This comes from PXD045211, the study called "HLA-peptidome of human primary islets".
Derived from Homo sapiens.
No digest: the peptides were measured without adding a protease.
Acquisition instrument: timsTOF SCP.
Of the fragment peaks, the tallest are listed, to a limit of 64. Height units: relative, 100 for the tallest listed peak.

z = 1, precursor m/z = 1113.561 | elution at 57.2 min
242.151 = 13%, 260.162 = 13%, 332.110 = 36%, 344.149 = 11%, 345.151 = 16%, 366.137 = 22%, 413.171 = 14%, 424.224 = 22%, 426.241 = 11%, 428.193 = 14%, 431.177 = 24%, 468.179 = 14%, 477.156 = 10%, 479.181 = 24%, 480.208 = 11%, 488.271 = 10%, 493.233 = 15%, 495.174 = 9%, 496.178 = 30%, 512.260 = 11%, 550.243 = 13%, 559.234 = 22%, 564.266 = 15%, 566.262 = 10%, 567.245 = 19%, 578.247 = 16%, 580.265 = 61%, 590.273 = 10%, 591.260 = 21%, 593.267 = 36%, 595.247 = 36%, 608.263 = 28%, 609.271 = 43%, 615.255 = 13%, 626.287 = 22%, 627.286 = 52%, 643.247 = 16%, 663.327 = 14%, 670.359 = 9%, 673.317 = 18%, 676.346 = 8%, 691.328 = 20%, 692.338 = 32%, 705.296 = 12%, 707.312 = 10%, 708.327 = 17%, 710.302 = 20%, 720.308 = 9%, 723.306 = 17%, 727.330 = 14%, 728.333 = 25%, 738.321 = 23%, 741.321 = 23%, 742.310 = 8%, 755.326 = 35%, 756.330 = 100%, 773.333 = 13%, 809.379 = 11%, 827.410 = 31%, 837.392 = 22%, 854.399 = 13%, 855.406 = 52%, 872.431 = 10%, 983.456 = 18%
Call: FLYSDEVQI, highly likely
Modified residues: none; Formula: C52H76N10O17; Calculated mass: 1112.5390 Da; Intensity explained: 14%; Bonds covered: 4 of 8; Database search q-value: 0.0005; Residues the ladder does not order: F1-Y3, S4-D5, Q8-I9
Marked peaks:
y2	260.162
y4	488.271
b3	424.224
b5	626.287
b6	755.326
b7	854.399
y2-H2O	242.151
y6-NH3	673.317
b5-H2O	608.263
a6	727.330